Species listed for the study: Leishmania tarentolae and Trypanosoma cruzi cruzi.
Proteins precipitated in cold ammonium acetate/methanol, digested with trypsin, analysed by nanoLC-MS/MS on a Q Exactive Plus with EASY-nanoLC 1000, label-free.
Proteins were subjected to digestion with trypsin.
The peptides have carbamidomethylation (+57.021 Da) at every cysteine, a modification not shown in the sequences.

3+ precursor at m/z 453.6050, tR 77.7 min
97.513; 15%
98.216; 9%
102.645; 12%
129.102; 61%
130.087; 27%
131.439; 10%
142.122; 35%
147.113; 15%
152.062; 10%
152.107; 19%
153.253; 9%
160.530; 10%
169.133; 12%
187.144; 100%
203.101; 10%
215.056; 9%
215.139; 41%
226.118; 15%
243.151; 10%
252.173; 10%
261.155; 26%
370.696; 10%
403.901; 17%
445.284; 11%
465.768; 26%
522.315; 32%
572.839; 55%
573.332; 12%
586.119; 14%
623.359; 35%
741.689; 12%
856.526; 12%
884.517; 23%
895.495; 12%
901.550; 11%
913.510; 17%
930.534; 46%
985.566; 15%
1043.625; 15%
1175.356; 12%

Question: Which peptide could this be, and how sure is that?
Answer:
#1 LTTLTVREALNK (99%)

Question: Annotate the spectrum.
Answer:
* 129.102 = y1-H2O
* 130.087 = y1-NH3
* 147.113 = y1
* 187.144 = a2
* 203.101 = int(TT)
* 215.139 = b2
* 261.155 = y2
* 445.284 = y4
* 465.768 = y8 2+
* 522.315 = y9 2+
* 572.839 = y10 2+
* 623.359 = y11 2+
* 913.510 = y8-NH3
* 930.534 = y8
* 985.566 = b9
* 1043.625 = y9

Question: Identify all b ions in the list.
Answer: b2 and b9.

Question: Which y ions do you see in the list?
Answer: y1, y2, y4, y8, y9, y10 and y11.